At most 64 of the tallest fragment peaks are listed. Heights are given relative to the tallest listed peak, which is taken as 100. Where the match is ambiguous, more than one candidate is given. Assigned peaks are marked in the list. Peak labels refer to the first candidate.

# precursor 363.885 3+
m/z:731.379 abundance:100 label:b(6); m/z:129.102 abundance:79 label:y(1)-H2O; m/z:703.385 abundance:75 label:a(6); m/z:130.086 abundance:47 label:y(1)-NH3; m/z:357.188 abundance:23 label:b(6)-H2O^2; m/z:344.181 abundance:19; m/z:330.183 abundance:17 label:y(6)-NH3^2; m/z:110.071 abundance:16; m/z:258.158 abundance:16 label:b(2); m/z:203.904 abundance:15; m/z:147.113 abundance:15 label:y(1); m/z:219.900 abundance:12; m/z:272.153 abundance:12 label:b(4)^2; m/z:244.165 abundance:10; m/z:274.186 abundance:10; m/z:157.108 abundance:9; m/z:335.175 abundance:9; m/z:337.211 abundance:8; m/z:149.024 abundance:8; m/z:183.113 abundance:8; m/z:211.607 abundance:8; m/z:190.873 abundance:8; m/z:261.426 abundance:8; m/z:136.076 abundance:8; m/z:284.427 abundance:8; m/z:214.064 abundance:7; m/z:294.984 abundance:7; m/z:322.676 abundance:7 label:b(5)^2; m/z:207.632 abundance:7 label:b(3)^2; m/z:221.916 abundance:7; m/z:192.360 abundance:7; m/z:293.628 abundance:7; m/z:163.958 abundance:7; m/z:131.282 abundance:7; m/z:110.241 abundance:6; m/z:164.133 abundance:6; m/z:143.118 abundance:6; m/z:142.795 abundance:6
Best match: RTRETSIVK (prob. 0.99)
Mods: none | Molecular formula: C45H84N16O15 | Calculated mass: 1088.6302 Da | Bonds covered: 6 of 8 | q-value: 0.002 | Measured neutral mass: 1088.633 Da

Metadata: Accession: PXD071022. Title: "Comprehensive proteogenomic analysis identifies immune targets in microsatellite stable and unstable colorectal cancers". Material from Homo sapiens was analysed. Experimental condition: material: primary tumor tissue (colon); clinical group: colorectal adenocarcinoma; extract: HLA class I peptides (W6/32 immunoprecipitation). Data were acquired on peptides that had not been treated with a protease. Run on Orbitrap Ascend.